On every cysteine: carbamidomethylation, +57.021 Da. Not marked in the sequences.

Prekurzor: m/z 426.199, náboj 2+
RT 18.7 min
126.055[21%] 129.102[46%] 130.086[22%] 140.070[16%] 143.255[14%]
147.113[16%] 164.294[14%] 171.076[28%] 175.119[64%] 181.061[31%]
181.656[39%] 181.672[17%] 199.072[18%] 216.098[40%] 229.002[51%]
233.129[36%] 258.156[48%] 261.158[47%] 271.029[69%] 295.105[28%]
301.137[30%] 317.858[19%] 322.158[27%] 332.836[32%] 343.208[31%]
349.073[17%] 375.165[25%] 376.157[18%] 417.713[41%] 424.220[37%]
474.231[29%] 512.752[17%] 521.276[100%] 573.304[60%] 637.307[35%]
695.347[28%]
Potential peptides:
  ESNPYNK | very likely, 95%
Order not shown by the fragments: E1-N3
Assigned peaks: y1 147.113, y2 261.158, y3 424.220, y4 521.276, y1-H2O 129.102, y1-NH3 130.086, b2-H2O 199.072

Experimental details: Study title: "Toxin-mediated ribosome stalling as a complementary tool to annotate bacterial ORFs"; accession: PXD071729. The specimen is from Mycobacterium tuberculosis H37Rv. enzyme=trypsin. Instrument for these spectra: Orbitrap Eclipse.